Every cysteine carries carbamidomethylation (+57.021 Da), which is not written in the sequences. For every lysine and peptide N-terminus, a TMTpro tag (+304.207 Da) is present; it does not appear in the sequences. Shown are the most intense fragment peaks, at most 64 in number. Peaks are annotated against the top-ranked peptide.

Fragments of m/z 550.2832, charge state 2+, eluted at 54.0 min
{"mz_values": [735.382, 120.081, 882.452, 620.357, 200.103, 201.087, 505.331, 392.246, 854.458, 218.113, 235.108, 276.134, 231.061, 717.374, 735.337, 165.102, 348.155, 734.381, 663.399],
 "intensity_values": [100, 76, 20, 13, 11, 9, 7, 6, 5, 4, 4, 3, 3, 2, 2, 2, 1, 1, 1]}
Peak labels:
- b4, 735.38
- imm. F, 120.08
- b5, 882.45
- b3, 620.36
- y2-H2O, 200.10
- y2-NH3, 201.09
- b2, 505.33
- b1, 392.25
- a5, 854.46
- y2, 218.11
- FQ internal, 276.13
- DD internal, 231.06
- b4-H2O, 717.37
- y3-NH3, 348.16
Call: SLDDFQA (prob. 0.98)
Calculated mass: 1098.5518 Da; Intensity explained: 96%; Cleavages seen: 5 of 6; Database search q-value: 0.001

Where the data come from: Sample organism: Mus musculus. Sample details: extract: streptavidin-enriched biotinylated proteins; fraction: fraction 1. Digest: trypsin. Fragmentation by HCD.